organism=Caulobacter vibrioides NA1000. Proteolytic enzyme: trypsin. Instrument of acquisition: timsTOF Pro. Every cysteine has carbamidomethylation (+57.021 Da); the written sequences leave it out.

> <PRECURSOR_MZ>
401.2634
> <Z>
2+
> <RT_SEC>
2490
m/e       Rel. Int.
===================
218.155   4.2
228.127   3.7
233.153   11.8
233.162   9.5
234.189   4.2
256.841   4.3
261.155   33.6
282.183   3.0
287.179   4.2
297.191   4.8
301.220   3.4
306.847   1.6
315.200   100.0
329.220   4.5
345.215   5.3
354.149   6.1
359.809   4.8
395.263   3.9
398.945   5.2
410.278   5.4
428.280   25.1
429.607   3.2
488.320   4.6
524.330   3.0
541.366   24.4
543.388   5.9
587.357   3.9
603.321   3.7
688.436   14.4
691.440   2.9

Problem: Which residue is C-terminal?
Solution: Lysine (K).

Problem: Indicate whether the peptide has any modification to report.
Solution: No reportable modification.

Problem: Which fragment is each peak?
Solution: 315.200 -> y3, 428.280 -> y4, 541.366 -> y5, 688.436 -> y6, 261.155 -> b2, 297.191 -> y3-18, 524.330 -> y5-17, 233.162 -> a2, 395.263 -> int. LLPA

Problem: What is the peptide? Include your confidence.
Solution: LFLLPAK
Confidence: secure